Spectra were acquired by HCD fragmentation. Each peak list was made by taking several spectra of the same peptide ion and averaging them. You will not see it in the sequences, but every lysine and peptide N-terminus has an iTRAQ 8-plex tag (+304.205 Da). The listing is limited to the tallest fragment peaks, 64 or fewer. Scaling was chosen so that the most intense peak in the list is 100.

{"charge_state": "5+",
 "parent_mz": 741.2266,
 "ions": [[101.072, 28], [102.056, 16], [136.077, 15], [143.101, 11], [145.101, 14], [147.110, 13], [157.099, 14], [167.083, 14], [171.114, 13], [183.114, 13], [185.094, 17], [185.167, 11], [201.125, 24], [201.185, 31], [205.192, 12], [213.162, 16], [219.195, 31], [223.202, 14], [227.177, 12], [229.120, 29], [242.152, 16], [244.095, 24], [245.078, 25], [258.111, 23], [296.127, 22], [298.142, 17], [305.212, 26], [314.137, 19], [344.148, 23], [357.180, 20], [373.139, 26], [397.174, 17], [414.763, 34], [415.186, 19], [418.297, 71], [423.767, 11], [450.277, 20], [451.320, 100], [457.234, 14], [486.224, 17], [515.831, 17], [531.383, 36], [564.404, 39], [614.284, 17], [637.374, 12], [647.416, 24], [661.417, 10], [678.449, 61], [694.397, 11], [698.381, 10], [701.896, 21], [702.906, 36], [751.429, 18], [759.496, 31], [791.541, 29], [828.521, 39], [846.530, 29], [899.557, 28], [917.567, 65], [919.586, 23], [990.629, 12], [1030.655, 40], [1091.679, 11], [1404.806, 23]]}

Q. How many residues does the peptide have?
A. The peptide has 29 residues.

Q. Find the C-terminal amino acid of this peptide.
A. That is lysine (K).

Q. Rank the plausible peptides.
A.
1. IIDLSAIQDEVILVAADLTPSETAQLNLK [high]

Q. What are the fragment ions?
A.
| m/z | ion |
|---|---|
| 451.320 | y1+ |
| 418.297 | b1+ |
| 917.567 | b6+ |
| 678.449 | y3+ |
| 1030.655 | b7+ |
| 564.404 | y2+ |
| 828.521 | b5-H2O+ |
| 702.906 | y10++ |
| 531.383 | b2+ |
| 759.496 | b4+ |
| 791.541 | y4+ |
| 229.120 | int(ID) |
| 846.530 | b5+ |
| 101.072 | imm Q |
| 899.557 | b6-H2O+ |
| 373.139 | int(QDE) |
| 305.212 | cleaved tag |
| 245.078 | int(DE) |
| 244.095 | int(QD) |
| 201.125 | int(LS) |
| 919.586 | y5+ |
| 258.111 | int(AAD) |
| 1404.806 | y10+ |
| 344.148 | int(DEV) |
| 296.127 | int(PSE-H2O) |
| 357.180 | int(IQD) |
| 314.137 | int(PSE) |
| 415.186 | int(TPSE) |
| 486.224 | int(IQDE) |
| 185.094 | int(PS) |
| 614.284 | int(PSETAQ) |
| 242.152 | int(IQ) |
| 102.056 | imm E |
| 213.162 | int(VI) |
| 457.234 | int(DEVI) |
| 167.083 | int(PS-H2O) |
| 157.099 | int(PS-CO) |
| 183.114 | int(LS-H2O) |
| 171.114 | int(VA) |
| 227.177 | int(IL) |
| 990.629 | y6+ |
| 694.397 | y10-NH3++ |
| 185.167 | int(VI-CO) |
| 1091.679 | y7+ |
| 661.417 | y3-NH3+ |

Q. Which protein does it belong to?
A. Phosphoenolpyruvate-protein phosphotransferase (ptsI, P08839), residues 146 to 174.

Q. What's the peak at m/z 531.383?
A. The ion at m/z 531.383 is b2+, corresponding to the first 2 residues (II), charge 1+.

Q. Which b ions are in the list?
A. b1, b2, b4, b5, b6 and b7.

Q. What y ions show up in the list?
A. y1, y2, y3, y4, y5, y6, y7 and y10.